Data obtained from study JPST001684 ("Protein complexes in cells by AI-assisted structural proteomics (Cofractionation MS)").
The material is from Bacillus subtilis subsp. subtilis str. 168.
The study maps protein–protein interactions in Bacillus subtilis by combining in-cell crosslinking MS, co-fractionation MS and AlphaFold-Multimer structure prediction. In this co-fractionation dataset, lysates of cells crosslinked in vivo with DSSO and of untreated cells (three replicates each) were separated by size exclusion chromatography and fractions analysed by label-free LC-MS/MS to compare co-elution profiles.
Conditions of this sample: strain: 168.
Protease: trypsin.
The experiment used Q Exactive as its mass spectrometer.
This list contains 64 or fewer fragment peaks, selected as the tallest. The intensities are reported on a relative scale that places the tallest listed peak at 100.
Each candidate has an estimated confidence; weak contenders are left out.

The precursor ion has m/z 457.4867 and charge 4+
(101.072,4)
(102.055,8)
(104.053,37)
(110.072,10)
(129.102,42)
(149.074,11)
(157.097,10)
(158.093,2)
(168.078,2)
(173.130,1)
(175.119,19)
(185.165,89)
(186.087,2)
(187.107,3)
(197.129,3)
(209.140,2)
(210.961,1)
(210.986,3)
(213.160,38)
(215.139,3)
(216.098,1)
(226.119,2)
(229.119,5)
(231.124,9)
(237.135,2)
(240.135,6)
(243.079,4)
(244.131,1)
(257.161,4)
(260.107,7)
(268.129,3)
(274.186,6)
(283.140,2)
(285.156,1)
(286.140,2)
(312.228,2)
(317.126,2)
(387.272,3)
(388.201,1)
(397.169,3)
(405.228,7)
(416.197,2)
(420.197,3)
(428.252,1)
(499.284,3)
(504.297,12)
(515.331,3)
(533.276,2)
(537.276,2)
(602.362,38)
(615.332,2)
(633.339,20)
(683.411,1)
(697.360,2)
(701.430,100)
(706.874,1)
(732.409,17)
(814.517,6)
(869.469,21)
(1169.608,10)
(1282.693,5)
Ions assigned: {"imm(Q)": 101.072, "imm(E)": 102.055, "imm(M)": 104.053, "imm(H)": 110.072, "y1-17": 158.093, "y1": 175.119, "b2-17": 243.079, "y2-17": 257.161, "b2": 260.107, "internal-GVE-18": 268.129, "y2": 274.186, "internal-QGV": 285.156, "internal-GVE": 286.140, "b3": 317.126, "y3-17": 388.201, "y3": 405.228, "b4": 416.197, "y8^2": 499.284, "y4": 504.297, "y5-18": 615.332, "y5": 633.339, "y12-18^2": 697.360, "y6": 732.409, "y7": 869.469, "y10": 1169.608, "y11": 1282.693}
Top candidate: MQGVEIGDKHVEVMVR (0.99)
Molecular formula: C77H131N23O24S2
Theoretical neutral mass: 1825.9179 Da
Error: -0.1 ppm
Intensity explained: 34%
Observed mass: 1825.918 Da